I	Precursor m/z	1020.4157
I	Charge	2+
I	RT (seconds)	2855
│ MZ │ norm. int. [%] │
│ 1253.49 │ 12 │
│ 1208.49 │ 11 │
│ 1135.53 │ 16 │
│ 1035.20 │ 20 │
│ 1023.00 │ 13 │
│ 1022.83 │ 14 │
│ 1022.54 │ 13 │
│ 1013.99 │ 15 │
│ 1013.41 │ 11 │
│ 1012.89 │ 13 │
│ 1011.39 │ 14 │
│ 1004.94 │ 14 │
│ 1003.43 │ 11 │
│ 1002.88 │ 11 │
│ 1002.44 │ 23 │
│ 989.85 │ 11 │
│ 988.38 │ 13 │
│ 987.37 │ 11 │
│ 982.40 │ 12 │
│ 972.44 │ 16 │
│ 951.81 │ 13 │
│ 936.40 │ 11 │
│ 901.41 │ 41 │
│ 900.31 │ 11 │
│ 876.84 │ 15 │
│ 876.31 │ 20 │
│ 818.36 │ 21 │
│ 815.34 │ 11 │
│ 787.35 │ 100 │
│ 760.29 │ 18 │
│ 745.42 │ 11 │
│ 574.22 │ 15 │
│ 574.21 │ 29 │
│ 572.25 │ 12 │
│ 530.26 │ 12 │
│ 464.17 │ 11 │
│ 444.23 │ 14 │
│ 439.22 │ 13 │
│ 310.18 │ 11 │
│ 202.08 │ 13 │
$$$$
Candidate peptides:
  NDQDTWDYTNPNLSGQGD (likely, 70%)
Measured neutral mass: 2038.817 Da
Peak assignments:
| m/z | ion |
|---|---|
| 787.35 | y8 |
| 901.41 | y9 |
| 574.21 | b5 |
| 1002.44 | y10 |
| 760.29 | b6 |
| 202.08 | a2 |
| 439.22 | internal NPNL |

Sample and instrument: Origin (species): Homo sapiens. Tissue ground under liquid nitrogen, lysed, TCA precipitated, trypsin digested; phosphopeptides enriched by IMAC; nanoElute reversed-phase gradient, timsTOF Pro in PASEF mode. Recorded for this sample: material: esophagogastric junction tissue. The protease here was trypsin.